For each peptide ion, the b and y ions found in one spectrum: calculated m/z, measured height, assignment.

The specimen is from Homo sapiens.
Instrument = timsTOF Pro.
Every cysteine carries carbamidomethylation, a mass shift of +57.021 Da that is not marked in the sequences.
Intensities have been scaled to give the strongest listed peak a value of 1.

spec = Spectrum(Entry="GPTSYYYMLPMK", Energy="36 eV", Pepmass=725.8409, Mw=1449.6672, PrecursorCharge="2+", mz=[1296.600, 1195.553, 1108.521, 1076.476, 963.392, 945.457, 782.394, 669.288, 619.331, 506.225, 488.290, 375.206, 343.161], intensity=[0.973, 0.545, 0.336, 0.418, 0.591, 0.582, 0.664, 0.609, 1.000, 0.764, 0.100, 0.764, 0.709], assignment=["y10", "y9", "y8", "b9", "b8", "y7", "y6", "b6", "y5", "b5", "y4", "y3", "b4"])

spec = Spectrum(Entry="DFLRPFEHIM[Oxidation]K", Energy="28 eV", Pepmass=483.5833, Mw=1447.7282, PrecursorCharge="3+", mz=[1042.510, 905.452, 667.358, 629.341, 593.824, 544.291, 532.288, 407.232, 376.187, 315.174, 294.148], intensity=[0.233, 0.223, 0.455, 0.105, 1.000, 0.535, 0.312, 0.350, 0.331, 0.360, 0.213], assignment=["b8", "b7", "y10(2+)", "b5", "y9(2+)", "y4", "b4", "y3", "b3", "b5(2+)", "y2"])

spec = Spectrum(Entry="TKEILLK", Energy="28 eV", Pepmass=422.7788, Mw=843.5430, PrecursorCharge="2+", mz=[743.503, 615.408, 585.361, 486.365, 472.277, 373.281, 359.193], intensity=[0.352, 0.679, 0.834, 0.383, 0.694, 0.663, 1.000], assignment=["y6", "y5", "b5", "y4", "b4", "y3", "b3"])

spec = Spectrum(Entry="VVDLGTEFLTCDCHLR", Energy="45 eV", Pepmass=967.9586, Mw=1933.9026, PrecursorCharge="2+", mz=[1508.662, 1221.550, 1074.482, 974.519, 961.398, 861.435, 860.350, 714.367, 700.320, 585.293, 314.171], intensity=[0.202, 0.347, 0.382, 0.561, 0.538, 1.000, 0.243, 0.312, 0.301, 0.439, 0.439], assignment=["y12", "y9", "y8", "b9", "y7", "b8", "y6", "b7", "y5", "y4", "b3"])

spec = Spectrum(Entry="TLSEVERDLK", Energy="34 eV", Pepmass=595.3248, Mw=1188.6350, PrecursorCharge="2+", mz=[1088.595, 975.511, 930.453, 659.325, 530.282, 375.224, 260.197, 215.139], intensity=[0.160, 0.343, 0.324, 0.667, 0.493, 0.690, 1.000, 0.380], assignment=["y9", "y8", "b8", "b6", "b5", "y3", "y2", "b2"])